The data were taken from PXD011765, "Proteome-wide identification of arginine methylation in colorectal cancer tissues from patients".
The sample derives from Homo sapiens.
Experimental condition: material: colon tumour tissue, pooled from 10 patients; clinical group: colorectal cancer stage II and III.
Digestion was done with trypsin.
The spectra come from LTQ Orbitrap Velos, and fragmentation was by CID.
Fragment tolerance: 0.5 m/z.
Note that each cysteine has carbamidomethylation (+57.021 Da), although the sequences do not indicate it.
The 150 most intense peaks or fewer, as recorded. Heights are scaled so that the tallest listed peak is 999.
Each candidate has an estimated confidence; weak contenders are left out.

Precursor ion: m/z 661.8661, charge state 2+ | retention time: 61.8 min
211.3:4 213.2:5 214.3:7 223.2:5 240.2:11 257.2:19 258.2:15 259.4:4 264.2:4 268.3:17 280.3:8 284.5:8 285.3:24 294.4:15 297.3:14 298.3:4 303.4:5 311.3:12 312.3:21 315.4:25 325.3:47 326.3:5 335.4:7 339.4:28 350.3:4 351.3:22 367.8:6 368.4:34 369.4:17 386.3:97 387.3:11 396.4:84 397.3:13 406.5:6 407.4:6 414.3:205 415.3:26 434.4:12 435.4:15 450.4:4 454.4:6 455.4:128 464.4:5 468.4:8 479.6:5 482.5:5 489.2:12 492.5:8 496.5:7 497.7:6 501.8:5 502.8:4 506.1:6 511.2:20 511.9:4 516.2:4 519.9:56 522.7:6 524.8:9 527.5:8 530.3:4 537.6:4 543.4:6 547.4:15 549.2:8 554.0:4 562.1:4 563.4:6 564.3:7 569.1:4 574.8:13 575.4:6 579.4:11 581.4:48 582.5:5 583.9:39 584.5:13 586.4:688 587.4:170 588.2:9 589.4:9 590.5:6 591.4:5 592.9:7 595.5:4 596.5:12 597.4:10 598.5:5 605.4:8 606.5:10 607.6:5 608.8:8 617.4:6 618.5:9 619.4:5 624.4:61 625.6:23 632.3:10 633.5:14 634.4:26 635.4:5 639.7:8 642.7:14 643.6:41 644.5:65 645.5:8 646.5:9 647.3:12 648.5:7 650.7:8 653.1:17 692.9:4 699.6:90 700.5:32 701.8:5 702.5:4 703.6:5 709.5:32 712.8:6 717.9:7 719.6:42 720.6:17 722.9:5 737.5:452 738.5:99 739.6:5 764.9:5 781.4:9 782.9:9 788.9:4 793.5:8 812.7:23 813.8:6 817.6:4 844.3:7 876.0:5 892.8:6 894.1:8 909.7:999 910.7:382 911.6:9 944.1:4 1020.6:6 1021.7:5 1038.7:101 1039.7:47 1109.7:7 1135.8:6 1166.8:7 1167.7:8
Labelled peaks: 586.4 -> y4 | 699.6 -> y5 +L | 812.7 -> y6 +L | 909.7 -> y7 +P | 455.4 -> y7++ | 1038.7 -> y8 +E | 519.9 -> y8++ | 583.9 -> y10++ +GA | 414.3 -> b5 | 624.4 -> b7 +PL | 737.5 -> b8 +L | 396.4 -> b5-H2O | 719.6 -> b8-H2O | 386.3 -> a5 | 709.5 -> a8 | 397.3 -> b5-H2O isotope | 415.3 -> b5 isotope | 587.4 -> y4 isotope | 625.6 -> b7 isotope | 700.5 -> y5 isotope | 720.6 -> b8-H2O isotope | 738.5 -> b8 isotope | 813.8 -> y6 isotope | 910.7 -> y7 isotope | 1039.7 -> y8 isotope
Sequence: GVGAEPLLPWNR(+14.02)
Est. probability: 0.99
PTMs: methylation on R12 | Molecular formula: C61H95N17O16 | Mass error: +2.6 ppm | Explained intensity: 76% | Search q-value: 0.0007 | Measured neutral mass: 1321.718 Da | Order not fixed by the main ion series: G1-V2, G3-A4, P9-R12